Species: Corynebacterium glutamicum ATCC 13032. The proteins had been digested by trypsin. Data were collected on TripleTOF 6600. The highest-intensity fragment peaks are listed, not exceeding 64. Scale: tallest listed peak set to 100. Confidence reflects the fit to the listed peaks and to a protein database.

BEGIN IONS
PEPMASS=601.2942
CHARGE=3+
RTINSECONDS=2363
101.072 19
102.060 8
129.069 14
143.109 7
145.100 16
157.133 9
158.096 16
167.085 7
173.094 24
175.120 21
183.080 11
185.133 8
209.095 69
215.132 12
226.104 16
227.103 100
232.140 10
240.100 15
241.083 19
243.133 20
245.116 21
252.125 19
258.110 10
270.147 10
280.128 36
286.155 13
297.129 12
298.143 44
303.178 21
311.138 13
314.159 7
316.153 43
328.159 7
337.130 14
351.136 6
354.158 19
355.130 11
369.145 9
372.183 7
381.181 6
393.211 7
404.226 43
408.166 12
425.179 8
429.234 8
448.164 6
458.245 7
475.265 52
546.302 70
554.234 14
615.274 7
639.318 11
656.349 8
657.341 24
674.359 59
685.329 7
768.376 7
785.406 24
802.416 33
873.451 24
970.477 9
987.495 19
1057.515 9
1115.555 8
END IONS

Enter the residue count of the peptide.
It contains 17 residues.

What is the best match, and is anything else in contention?
[Acetyl]-TTALEEQNAQQAATAGR (99%)

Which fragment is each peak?
b2-H2O	227.103
y6	546.302
y7	674.359
y5	475.265
b3-H2O	298.143
y4	404.226
b3	316.153
y8	802.416
y7-NH3	657.341
y9	873.451
int TA	173.094
y8-NH3	785.406
b2	245.116
y3	303.178
y1	175.120
int LE	243.133
imm(Q)	101.072
y10	987.495
y1-NH3	158.096
int EQ-H2O	240.100
y3-NH3	286.155
int EQ	258.110
y2	232.140
y10-NH3	970.477
y7-H2O	656.349
y11	1115.555
b4	429.234

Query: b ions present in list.
b2, b3 and b4.